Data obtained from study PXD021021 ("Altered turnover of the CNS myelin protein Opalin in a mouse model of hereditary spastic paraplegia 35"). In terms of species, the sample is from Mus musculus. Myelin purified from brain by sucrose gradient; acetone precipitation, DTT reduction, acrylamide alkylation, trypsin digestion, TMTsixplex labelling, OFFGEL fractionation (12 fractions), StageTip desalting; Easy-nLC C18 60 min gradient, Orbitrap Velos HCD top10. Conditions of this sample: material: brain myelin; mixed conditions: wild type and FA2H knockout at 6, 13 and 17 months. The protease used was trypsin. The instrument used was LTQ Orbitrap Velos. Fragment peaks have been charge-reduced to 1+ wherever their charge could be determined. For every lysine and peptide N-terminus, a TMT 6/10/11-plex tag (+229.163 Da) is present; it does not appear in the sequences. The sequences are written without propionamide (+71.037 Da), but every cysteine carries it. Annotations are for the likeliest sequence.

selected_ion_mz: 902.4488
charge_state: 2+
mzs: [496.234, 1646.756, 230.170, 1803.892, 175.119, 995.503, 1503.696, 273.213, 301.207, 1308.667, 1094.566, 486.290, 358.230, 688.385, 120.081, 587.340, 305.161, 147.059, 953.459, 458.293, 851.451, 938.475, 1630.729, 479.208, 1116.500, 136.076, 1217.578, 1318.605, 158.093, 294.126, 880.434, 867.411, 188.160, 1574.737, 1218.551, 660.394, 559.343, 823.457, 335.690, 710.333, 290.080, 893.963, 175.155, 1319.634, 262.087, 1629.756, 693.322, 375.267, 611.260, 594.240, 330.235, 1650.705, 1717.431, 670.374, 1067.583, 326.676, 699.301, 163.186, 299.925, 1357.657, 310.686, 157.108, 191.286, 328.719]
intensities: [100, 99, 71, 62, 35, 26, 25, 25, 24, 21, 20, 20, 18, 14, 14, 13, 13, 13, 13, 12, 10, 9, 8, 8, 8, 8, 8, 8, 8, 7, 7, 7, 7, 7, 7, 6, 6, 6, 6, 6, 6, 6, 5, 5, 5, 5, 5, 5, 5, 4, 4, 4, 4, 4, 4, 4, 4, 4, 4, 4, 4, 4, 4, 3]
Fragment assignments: 175.12 is y1, 496.23 is y3, 611.26 is y4, 710.33 is y5, 953.46 is y8, 1116.50 is y9, 1217.58 is y10, 1318.61 is y11, 1503.70 is y13, 301.21 is b1, 358.23 is b2, 486.29 is b3, 587.34 is b4, 688.39 is b5, 851.45 is b6, 938.48 is b7, 995.50 is b8, 1094.57 is b9, 1308.67 is b11, 1629.76 is b13, 157.11 is y1-18, 158.09 is y1-17, 305.16 is y2-17, 479.21 is y3-17, 594.24 is y4-17, 670.37 is b5-18, 273.21 is a1, 330.24 is a2, 458.29 is a3, 559.34 is a4, 660.39 is a5, 823.46 is a6, 1803.89 is precursor, 262.09 is internal DC-28, 290.08 is internal DC, 120.08 is imm F, 136.08 is imm Y, 230.17 is tag ion
Top hit: AGQTTYSGVVDCFR, probability 0.99
Calculated monoisotopic mass: 1802.8824 Da
Precursor mass error: +0.3 ppm
Share of listed intensity explained: 73%
Bonds covered: 12 of 13
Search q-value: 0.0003
From protein: Electrogenic aspartate/glutamate antiporter SLC25A12, mitochondrial (Slc25a12, Q8BH59)
Location: 552-565
Species: Mus musculus
Observed mass: 1802.883 Da
Residues the ladder does not order: C12-F13